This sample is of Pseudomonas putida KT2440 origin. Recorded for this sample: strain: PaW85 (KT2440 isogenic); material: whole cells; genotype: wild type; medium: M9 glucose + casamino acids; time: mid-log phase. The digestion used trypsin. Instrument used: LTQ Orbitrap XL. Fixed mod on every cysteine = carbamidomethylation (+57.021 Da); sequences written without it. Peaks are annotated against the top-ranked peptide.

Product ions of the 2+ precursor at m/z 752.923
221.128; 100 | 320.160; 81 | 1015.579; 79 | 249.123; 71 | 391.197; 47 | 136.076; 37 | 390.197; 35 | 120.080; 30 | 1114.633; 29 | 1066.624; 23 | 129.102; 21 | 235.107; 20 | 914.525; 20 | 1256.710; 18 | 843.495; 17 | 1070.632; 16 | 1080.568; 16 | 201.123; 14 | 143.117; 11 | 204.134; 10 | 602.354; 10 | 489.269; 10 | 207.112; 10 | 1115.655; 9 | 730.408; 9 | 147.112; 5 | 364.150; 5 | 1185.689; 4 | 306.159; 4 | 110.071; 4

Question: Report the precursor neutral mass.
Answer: Taking the proton mass 1.00728 off the m/z and then multiplying by 2 gives 1503.831 Da.

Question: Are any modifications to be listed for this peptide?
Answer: No, nothing to report.

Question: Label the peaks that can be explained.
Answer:
120.080	imm. F
129.102	y1-H2O
147.112	y1
201.123	internal-VT
204.134	y2
221.128	a2
249.123	b2
320.160	b3
390.197	y4
391.197	b4
489.269	y5
602.354	y6
730.408	y7
843.495	y8
914.525	y9
1015.579	y10
1114.633	y11
1115.655	b11
1185.689	y12
1256.710	y13

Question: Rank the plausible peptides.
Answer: TFAAVTALQLVGEGK
Conf.: 0.99